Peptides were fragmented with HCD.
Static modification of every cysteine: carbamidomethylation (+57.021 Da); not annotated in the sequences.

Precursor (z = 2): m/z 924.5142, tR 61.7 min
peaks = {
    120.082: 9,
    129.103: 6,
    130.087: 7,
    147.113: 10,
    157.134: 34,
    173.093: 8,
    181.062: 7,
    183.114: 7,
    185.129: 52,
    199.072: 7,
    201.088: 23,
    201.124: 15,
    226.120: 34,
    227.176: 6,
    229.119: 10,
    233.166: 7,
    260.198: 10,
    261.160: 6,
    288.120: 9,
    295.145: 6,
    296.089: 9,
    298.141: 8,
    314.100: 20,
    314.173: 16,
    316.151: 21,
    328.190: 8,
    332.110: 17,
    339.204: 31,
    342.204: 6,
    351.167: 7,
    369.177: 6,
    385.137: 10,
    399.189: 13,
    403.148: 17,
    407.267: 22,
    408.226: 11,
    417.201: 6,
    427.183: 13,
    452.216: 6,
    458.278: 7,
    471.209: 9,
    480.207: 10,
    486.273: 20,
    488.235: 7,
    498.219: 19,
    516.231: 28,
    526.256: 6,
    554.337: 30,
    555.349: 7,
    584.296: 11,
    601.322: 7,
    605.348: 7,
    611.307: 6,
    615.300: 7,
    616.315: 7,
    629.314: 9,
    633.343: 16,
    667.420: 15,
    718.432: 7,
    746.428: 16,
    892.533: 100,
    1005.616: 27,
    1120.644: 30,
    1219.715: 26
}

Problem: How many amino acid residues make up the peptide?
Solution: 16 amino acid residues.

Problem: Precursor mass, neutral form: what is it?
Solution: It comes to 1847.014 Da, via (m/z − 1.00728) × 2.

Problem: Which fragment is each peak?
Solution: 147.113 -> y1 | 260.198 -> y2 | 407.267 -> y3 | 554.337 -> y4 | 667.420 -> y5 | 892.533 -> y7 | 1005.616 -> y8 | 1120.644 -> y9 | 1219.715 -> y10 | 185.129 -> b2 | 314.173 -> b3 | 516.231 -> b5 | 629.314 -> b6 | 129.103 -> y1-H2O | 130.087 -> y1-NH3 | 498.219 -> b5-H2O | 611.307 -> b6-H2O | 157.134 -> a2 | 488.235 -> a5 | 601.322 -> a6 | 173.093 -> int AE-CO | 201.088 -> int AE | 201.124 -> int DI-CO | 226.120 -> int PQ | 229.119 -> int DI | 233.166 -> int LF-CO | 261.160 -> int LF | 288.120 -> int AES | 295.145 -> int FF | 298.141 -> int SDI-H2O | 314.100 -> int ESD-H2O | 316.151 -> int SDI | 328.190 -> int DIV | 332.110 -> int ESD | 339.204 -> int IPQ | 403.148 -> int AESD | 486.273 -> int PQLF | 633.343 -> int PQLFF | 746.428 -> int PQLFFL | 120.082 -> imm(F)

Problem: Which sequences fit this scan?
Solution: LAESDIVDIPQLFFLK, probability 99%

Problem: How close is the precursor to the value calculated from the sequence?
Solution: The calculated m/z equals 924.5113; accordingly, the error equals +3.1 ppm.

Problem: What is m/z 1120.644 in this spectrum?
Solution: The identity of the m/z 1120.644 peak is y9: the last 9 residues (DIPQLFFLK), charge 1+.

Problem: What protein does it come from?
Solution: Protein-arginine deiminase type-1 (PADI1, Q9ULC6), residues 560 to 575.

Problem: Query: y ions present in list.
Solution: y1, y2, y3, y4, y5, y7, y8, y9 and y10.